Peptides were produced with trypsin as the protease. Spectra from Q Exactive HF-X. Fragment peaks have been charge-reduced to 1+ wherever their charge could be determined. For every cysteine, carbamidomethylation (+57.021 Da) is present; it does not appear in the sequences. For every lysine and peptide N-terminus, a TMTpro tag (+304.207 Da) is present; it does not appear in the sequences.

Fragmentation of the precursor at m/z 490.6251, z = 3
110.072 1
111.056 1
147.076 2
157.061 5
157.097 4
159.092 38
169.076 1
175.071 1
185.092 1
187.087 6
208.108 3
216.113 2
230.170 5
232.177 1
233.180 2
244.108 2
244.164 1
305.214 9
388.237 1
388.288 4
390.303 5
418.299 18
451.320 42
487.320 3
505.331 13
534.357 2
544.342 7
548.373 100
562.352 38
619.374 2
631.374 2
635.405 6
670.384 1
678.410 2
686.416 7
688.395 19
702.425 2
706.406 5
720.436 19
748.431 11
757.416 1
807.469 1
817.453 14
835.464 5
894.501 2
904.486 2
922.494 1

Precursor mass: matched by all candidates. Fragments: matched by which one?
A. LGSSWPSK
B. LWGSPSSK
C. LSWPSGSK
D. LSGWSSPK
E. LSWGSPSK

Candidate D. The matched b and y ions number 5 for A, 3 for B, 3 for C, 9 for D and 6 for E.

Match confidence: 0.99
Fragment assignments:
m/z 147.08: int(SS-CO)
m/z 157.06: int(SS-H2O)
m/z 157.10: int(SP-CO)
m/z 159.09: imm(W)
m/z 175.07: int(SS)
m/z 185.09: int(SP)
m/z 216.11: int(GW-CO)
m/z 244.11: int(GW)
m/z 305.21: cleaved tag
m/z 390.30: a1
m/z 418.30: b1
m/z 451.32: y1
m/z 487.32: b2-H2O
m/z 505.33: b2
m/z 534.36: a3
m/z 544.34: b3-H2O
m/z 548.37: y2
m/z 562.35: b3
m/z 635.41: y3
m/z 720.44: a4
m/z 748.43: b4
m/z 807.47: a5
m/z 817.45: b5-H2O
m/z 835.46: b5
m/z 894.50: a6
m/z 904.49: b6-H2O
m/z 922.49: b6